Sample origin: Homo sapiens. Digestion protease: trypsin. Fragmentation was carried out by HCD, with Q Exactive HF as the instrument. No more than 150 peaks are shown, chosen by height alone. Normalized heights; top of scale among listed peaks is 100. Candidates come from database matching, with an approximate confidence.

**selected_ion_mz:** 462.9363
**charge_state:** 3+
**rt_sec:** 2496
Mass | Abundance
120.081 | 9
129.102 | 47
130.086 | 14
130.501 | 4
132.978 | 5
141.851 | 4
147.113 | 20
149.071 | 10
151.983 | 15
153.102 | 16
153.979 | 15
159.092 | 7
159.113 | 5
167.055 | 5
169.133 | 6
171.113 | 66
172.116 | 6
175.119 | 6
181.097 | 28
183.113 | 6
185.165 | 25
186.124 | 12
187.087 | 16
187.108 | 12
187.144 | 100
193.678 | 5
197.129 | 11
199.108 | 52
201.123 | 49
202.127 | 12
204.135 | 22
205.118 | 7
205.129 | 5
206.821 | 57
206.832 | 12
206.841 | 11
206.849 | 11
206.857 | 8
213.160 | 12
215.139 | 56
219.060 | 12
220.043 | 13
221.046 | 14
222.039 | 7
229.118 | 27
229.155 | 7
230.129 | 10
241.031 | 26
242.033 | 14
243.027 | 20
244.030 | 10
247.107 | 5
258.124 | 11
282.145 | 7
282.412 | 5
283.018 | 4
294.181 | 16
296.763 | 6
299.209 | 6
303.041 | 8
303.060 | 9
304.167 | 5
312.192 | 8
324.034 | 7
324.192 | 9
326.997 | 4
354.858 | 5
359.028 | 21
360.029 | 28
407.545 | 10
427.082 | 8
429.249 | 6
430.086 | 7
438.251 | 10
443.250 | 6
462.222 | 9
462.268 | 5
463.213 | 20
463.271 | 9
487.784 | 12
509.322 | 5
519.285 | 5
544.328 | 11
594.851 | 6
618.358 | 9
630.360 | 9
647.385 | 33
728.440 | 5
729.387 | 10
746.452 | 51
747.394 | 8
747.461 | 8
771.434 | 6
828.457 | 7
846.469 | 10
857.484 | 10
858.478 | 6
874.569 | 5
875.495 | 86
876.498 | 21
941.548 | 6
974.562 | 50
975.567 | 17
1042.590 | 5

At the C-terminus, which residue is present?
Lysine, K.

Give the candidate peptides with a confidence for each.
  TPTLVEVSRSLGK, secure, 99%

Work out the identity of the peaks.
147.11 (y1), 204.14 (y2), 159.11 (y3^2+), 647.39 (y6), 324.19 (y6^2+), 746.45 (y7), 875.50 (y8), 438.25 (y8^2+), 974.56 (y9), 487.78 (y9^2+), 544.33 (y10^2+), 594.85 (y11^2+), 199.11 (b2), 129.10 (y1-H2O), 130.09 (y1-NH3), 186.12 (y2-H2O), 187.11 (y2-NH3), 299.21 (y3-H2O), 630.36 (y6-NH3), 728.44 (y7-H2O), 857.48 (y8-H2O), 429.25 (y8-H2O^2+), 181.10 (b2-H2O), 282.15 (b3-H2O), 171.11 (a2), 294.18 (int PTL-H2O), 312.19 (int PTL), 443.25 (int TLVE), 172.12 (a2 isotope), 747.46 (y7 isotope), 876.50 (y8 isotope), 975.57 (y9 isotope)